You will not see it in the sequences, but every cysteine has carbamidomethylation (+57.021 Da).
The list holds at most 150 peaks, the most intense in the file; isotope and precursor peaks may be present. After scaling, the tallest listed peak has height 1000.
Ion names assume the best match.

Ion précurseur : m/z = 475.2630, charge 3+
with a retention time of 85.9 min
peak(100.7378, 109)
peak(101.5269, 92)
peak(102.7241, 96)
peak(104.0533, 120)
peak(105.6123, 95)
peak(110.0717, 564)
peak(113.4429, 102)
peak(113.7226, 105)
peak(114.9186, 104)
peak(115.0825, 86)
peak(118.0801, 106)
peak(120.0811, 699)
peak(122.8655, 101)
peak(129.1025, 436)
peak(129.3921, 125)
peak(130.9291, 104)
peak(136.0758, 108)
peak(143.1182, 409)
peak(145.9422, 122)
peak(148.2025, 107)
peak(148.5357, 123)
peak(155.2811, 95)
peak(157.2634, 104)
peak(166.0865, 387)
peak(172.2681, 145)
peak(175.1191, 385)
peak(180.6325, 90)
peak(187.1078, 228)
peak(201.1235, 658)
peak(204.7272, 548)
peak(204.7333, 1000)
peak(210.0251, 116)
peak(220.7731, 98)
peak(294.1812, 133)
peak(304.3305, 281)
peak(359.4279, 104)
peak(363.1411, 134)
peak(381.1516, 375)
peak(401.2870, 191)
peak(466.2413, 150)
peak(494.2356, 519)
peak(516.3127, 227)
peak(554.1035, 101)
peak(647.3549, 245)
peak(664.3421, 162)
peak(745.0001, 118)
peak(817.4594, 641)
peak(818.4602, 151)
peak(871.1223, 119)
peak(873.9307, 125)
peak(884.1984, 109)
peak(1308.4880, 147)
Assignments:
175.1191 → y1
401.2870 → y3
516.3127 → y4
647.3549 → y5
817.4594 → y7
381.1516 → b3
494.2356 → b4
664.3421 → b6
363.1411 → b3-18
466.2413 → a4
104.0533 → immonium M
110.0717 → immonium H
818.4602 → y7 iso1
Plausible peptides:
#1 HENIIGIMDIIR (confidence 99%)
Monoisotopic mass: 1422.7653 Da
Error: +1.3 ppm
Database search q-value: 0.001
Order not fixed by the main ion series: H1-N3

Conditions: Digestion: trypsin. Measurements were performed with Q Exactive as the instrument.